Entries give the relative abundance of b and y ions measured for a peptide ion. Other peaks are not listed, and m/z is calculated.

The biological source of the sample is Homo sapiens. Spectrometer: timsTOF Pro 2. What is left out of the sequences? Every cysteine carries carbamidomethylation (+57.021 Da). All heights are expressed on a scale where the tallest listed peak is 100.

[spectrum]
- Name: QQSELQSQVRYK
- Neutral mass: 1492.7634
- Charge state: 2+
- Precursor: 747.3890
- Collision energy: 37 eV
1237.654(34)(y10)  1150.621(38)(y9)  1021.579(75)(y8)
908.495(75)(y7)  801.374(80)(b7)  780.436(78)(y6)
693.404(60)(y5)  565.346(91)(y4)  466.277(53)(y3)
344.156(48)(b3)  257.124(100)(b2)

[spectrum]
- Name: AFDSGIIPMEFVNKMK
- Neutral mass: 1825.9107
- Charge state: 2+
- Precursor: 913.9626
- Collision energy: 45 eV
1493.786(13)(y13)  1406.753(28)(y12)  1349.732(47)(y11)
1236.648(89)(y10)  1123.564(100)(y9)  1026.511(24)(y8)
895.471(30)(y7)  704.361(41)(b7)  591.277(42)(b6)
520.291(22)(y4)  478.193(38)(b5)  421.172(31)(b4)

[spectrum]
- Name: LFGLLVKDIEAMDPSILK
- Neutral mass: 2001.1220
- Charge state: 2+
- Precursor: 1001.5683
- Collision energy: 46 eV
1458.787(27)(y13)  1445.771(36)(b13)  1359.719(45)(y12)
1231.624(39)(y11)  1128.666(33)(b10)  1116.597(43)(y10)
1003.513(63)(y9)  999.624(37)(b9)  886.540(100)(b8)
771.513(49)(b7)  672.393(40)(y6)  643.418(50)(b6)
557.366(67)(y5)  544.349(36)(b5)  431.265(24)(b4)
318.181(80)(b3)

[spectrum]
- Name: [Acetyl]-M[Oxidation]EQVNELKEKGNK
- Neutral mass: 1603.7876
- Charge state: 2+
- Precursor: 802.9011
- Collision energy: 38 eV
1159.530(92)(b9)  1158.648(85)(y10)  1059.579(32)(y9)
816.494(52)(y7)  789.308(51)(b6)  703.410(46)(y6)
575.315(64)(y5)  546.223(61)(b4)  447.154(83)(b3)
446.272(100)(y4)  319.096(47)(b2)

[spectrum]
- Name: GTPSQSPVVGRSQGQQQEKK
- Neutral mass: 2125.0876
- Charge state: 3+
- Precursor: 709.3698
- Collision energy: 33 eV
984.516(81)(y18(2+))  935.990(61)(y17(2+))  892.474(89)(y16(2+))
828.445(100)(y15(2+))  784.929(63)(y14(2+))  637.334(86)(y11(2+))
471.220(84)(b5)